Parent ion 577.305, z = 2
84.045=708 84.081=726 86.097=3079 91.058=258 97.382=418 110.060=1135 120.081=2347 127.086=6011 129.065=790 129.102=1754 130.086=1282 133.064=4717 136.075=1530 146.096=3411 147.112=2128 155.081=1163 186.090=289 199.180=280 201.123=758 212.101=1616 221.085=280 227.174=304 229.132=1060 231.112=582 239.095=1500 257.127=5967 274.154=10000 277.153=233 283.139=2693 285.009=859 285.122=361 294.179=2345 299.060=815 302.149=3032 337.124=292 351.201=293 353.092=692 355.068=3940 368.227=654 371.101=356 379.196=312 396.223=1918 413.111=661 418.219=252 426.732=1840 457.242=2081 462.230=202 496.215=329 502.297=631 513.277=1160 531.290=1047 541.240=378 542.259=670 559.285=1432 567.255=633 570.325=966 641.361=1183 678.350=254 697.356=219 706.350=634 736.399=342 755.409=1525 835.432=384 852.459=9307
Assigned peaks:
147.11 y1
294.18 y2
457.24 y3
570.33 y4
641.36 y5
755.41 y6
852.46 y7
426.73 y7^2
155.08 b1
302.15 b2
697.36 b6
129.10 y1-H2O
130.09 y1-NH3
277.15 y2-NH3
835.43 y7-NH3
418.22 y7-NH3^2
285.12 b2-NH3
496.22 b4-NH3
567.26 b5-NH3
127.09 a1
274.15 a2
212.10 internal PN
283.14 internal PNA
396.22 internal PNAL
462.23 internal NALY
559.29 internal PNALY
706.35 internal PNALYF
84.05 Imm-Q-NH3
84.08 Imm-K-NH3
86.10 Imm-L/I
120.08 Imm-F
136.08 Imm-Y
Possible identities:
1) [Delta:H(2)C(2)]-QFPNALYFK (confidence 80%)
2) none of these (confidence 20%)
Measured neutral mass: 1152.595 Da

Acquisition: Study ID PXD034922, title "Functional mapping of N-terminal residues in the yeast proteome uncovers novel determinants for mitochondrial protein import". Sample from Saccharomyces cerevisiae. Sample details: strain: BY4741; material: cells; genotype: NAT3-protein A tagged; treatment: bait Nat3p (NatB); extract: IgG affinity purification of translating ribosomes (sel-TRAP). The peptides result from digestion with trypsin. Fragmentation: HCD; instrument: Q Exactive.